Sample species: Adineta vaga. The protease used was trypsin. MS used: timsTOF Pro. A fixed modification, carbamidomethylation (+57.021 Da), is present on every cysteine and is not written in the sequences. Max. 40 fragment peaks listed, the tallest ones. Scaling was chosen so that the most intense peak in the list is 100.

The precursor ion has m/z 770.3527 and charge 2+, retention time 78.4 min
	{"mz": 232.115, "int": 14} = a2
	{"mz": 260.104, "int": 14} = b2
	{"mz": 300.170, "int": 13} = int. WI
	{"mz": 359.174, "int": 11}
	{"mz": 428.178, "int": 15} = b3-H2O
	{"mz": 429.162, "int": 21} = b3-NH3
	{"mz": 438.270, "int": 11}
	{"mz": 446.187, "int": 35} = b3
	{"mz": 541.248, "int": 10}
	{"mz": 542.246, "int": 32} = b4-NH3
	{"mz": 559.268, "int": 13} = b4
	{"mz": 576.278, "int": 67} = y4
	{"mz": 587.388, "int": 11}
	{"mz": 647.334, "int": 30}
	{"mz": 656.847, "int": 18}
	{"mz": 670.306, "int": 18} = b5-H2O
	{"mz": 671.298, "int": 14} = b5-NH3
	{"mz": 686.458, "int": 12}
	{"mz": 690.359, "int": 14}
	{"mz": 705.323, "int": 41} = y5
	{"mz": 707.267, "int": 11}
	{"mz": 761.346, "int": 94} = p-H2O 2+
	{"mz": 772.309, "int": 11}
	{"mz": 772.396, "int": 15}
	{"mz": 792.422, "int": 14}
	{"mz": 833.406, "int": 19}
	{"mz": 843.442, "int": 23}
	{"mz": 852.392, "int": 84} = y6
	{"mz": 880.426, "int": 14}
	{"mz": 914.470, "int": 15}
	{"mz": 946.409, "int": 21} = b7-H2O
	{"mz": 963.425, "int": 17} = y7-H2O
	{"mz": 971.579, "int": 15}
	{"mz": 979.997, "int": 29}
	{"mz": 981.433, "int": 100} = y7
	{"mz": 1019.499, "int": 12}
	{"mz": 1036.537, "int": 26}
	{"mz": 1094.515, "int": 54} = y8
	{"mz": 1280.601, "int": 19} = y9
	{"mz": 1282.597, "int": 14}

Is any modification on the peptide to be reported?
Negative.

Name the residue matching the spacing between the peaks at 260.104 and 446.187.
The step is 186.083; tryptophan (W) has residue mass 186.079 and matches it.

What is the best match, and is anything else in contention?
{"QMWIEFEWENK": "99%"}

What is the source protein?
Coatomer subunit beta (EDS130_LOCUS20576, A0A814PYV2, Adineta ricciae), residues 858 to 868 (not unique: other genes encoding it, 7).

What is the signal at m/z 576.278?
m/z 576.278 corresponds to y4, i.e. the last 4 residues (WENK), charge 1+.